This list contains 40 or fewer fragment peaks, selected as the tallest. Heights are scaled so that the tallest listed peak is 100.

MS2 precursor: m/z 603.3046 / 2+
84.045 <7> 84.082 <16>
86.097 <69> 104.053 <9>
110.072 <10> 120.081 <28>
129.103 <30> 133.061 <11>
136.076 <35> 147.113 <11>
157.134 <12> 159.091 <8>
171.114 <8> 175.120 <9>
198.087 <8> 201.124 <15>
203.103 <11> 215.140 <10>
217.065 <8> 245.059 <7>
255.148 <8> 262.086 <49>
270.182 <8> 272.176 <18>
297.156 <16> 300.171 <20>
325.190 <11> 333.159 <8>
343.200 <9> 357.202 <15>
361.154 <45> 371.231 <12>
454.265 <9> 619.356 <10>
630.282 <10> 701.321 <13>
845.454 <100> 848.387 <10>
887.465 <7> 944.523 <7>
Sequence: M(+15.99)NVPESFLPR, 99%
Molecular formula: C53H84N14O16S
Precursor mass error: +3.0 ppm
Matched intensity: 56%
From protein: Vitellogenin (NEMVEDRAFT_v1g205229, A7S177)
Location: 735-744
Observed mass: 1204.595 Da
Stretches of unproven order: M1-N2, P4-E5, S6-L8
Explained peaks: 845.454 y_7, 86.097 imm. L/I, 262.086 b_2, 361.154 b_3, 120.081 imm. F, 272.176 y_2, 297.156 b_3-64, 619.356 y_5, 175.120 y_1, 104.053 imm. M, 198.087 b_2-64, 255.148 y_2-17, 333.159 a_3, 245.059 b_2-17, 944.523 y_8, 84.045 imm. E-18

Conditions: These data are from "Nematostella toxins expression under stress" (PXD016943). In terms of species, the sample is from Nematostella vectensis. Experimental condition: material: whole polyps (3 females pooled); strain: North Carolina population; treatment: control (20 °C, normal conditions). The sample was digested using trypsin. MS instrument: Q Exactive | fragmentation: HCD.